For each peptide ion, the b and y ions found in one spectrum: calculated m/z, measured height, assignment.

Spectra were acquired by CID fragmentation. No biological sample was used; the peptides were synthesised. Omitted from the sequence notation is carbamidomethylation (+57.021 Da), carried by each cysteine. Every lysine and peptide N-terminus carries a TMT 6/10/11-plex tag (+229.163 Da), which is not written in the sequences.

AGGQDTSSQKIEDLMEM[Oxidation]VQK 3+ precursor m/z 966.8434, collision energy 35
376.276 10 y1
504.334 5 y2
603.403 5 y3
658.336 20 b5
709.886 15 b10 2+
766.428 10 b11 2+
830.949 20 b12 2+
879.481 10 y5
888.462 100 b13 2+
933.448 5 b8
1010.521 15 y6
1061.506 10 b9
1075.046 20 b16 2+
1121.097 10 y15 2+
1123.605 15 y7
1148.564 5 b17 2+
1198.098 5 b18 2+

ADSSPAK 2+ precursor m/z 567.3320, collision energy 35
301.207 14 b1
359.718 1 y5 2+
376.276 25 y1
416.234 100 b2
417.232 14 y6 2+
447.313 5 y2
503.266 22 b3
544.366 69 y3
590.298 32 b4
631.398 21 y4
687.351 2 b5
718.430 100 y5
758.388 13 b6
833.457 24 y6

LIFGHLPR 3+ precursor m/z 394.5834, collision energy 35
175.119 14 y1
261.661 89 y4 2+
272.172 96 y2
290.172 30 y5 2+
343.254 13 b1
363.706 17 y6 2+
399.247 50 b5 2+
420.248 3 y7 2+
455.789 23 b6 2+
456.338 72 b2
504.316 1 b7 2+
522.315 22 y4
579.336 33 y5
603.407 26 b3
660.428 100 b4
726.405 4 y6
797.487 6 b5